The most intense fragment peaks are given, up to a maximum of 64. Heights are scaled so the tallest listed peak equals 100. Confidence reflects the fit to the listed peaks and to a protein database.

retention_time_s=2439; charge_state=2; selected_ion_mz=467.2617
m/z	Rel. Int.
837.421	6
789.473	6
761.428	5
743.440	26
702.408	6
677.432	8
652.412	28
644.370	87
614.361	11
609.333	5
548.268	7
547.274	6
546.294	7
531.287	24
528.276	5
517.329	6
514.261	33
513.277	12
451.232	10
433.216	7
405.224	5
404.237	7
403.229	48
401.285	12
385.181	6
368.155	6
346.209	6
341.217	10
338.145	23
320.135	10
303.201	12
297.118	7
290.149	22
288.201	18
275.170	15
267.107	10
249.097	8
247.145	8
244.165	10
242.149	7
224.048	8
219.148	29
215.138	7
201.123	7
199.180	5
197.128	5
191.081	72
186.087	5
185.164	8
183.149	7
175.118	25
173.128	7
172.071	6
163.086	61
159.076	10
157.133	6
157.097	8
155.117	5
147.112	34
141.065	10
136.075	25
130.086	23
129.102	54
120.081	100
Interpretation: (+43.01)-FVIQGAGAK
Est. probability: 99%
Mass error: +0.9 ppm | Explained intensity: 60% | Cleavages seen: 7 of 8 | Source protein: Stalled ribosome sensor GCN1 (GCN1, Q92616) | Observed mass: 932.509 Da
Peaks accounted for: y1 at 147.112, y3 at 275.170, y4 at 346.209, y7 at 644.370, y8 at 743.440, b1 at 191.081, b2 at 290.149, b3 at 403.229, b4 at 531.287, y1-H2O at 129.102, y1-NH3 at 130.086, y2-NH3 at 201.123, b4-H2O at 513.277, b4-NH3 at 514.261, a1 at 163.086, internal QG at 186.087, internal IQ at 242.149, internal VIQ at 341.217, imm. F at 120.081

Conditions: Organism of origin: Homo sapiens. Sample conditions: run type: fraction series; strain: HEK293; material: cells; dose: 1 mg peptide; fraction: 04. Peptides were produced with trypsin as the protease. Fragmentation mode: HCD.